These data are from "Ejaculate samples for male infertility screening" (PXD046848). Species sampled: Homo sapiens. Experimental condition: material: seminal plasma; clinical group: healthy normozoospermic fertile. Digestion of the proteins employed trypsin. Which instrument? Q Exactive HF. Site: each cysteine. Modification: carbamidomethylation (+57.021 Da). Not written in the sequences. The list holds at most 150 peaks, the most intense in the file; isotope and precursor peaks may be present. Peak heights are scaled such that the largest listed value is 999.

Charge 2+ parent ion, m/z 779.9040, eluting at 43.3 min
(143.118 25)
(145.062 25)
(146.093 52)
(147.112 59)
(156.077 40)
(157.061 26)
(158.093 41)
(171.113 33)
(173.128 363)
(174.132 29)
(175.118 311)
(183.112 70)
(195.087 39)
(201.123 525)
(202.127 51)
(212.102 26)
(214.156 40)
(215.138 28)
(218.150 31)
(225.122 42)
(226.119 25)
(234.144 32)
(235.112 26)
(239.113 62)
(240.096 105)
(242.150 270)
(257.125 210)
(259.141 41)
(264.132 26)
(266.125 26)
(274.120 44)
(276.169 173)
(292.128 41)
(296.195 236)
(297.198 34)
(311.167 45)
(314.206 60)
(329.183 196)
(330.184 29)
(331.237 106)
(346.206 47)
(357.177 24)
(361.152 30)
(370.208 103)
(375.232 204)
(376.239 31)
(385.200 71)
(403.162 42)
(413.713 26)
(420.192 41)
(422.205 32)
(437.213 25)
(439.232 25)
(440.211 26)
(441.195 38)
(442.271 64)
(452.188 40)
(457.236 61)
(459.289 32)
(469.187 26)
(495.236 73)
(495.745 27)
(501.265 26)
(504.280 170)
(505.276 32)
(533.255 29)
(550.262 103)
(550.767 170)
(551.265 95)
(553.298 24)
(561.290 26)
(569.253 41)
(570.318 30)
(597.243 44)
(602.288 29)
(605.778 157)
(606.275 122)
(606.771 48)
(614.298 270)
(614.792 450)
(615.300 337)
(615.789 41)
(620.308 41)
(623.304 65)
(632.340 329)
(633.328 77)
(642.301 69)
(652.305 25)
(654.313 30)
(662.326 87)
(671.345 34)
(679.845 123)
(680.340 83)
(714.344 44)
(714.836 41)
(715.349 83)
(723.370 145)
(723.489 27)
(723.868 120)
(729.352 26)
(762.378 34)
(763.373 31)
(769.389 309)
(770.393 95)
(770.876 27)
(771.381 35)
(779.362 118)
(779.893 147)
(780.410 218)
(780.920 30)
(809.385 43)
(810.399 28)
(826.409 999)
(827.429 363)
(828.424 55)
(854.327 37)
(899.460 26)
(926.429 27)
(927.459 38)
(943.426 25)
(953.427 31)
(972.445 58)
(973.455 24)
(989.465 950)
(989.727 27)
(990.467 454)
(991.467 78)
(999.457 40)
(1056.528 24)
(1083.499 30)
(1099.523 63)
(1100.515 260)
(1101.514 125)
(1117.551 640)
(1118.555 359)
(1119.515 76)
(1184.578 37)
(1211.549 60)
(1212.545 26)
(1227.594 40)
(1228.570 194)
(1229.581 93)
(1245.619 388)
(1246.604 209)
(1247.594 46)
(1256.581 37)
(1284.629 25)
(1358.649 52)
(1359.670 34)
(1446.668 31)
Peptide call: ISIQQYGHQEVTR
Confidence: very strong
Modifications: none | Elemental formula: C67H107N21O22 | Theoretical neutral mass: 1557.7900 Da | Precursor error: +2.2 ppm | Matched intensity: 70% | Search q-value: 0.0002 | Observed mass: 1557.793 Da | Cleavage: one end was not made by the enzyme
Assignments: y1 = 175.118 | y2 = 276.169 | y3 = 375.232 | y4 = 504.280 | y5 = 632.340 | y6 = 769.389 | y6^2 = 385.200 | y7 = 826.409 | y7^2 = 413.713 | y8 = 989.465 | y8^2 = 495.236 | y9 = 1117.551 | y10 = 1245.619 | y10^2 = 623.304 | y11^2 = 679.845 | y12^2 = 723.370 | b2 = 201.123 | b3 = 314.206 | b4 = 442.271 | b5 = 570.318 | b8 = 927.459 | b10 = 1184.578 | y1-NH3 = 158.093 | y2-NH3 = 259.141 | y7-NH3 = 809.385 | y8-NH3 = 972.445 | y9-H2O = 1099.523 | y9-NH3 = 1100.515 | y9-H2O^2 = 550.262 | y9-NH3^2 = 550.767 | y10-H2O = 1227.594 | y10-NH3 = 1228.570 | y10-H2O^2 = 614.298 | y10-NH3^2 = 614.792 | y12-H2O^2 = 714.344 | y12-NH3^2 = 714.836 | b2-H2O = 183.112 | b3-H2O = 296.195 | b5-NH3 = 553.298 | b11-H2O^2 = 633.328 | a2 = 173.128 | prec-NH3^2 = 771.381 | internal-GH = 195.087 | internal-IQ-CO = 214.156 | internal-IQ = 242.150 | internal-QQ = 257.125 | internal-QY-CO = 264.132 | internal-HQ = 266.125 | internal-QY = 292.128 | internal-SIQ = 329.183 | internal-QEV = 357.177 | internal-IQQ = 370.208 | internal-GHQE = 452.188 | a2 M+1 = 174.132 | b2 M+1 = 202.127 | b3-H2O M+1 = 297.198 | internal-SIQ M+1 = 330.184 | y9-NH3^2 M+1 = 551.265 | y12^2 M+1 = 723.868 | y6 M+1 = 770.393 | y8-NH3 M+1 = 973.455 | y8 M+1 = 990.467 | y8 M+2 = 991.467 | y9-NH3 M+1 = 1101.514 | y9 M+1 = 1118.555 | y10-NH3 M+1 = 1229.581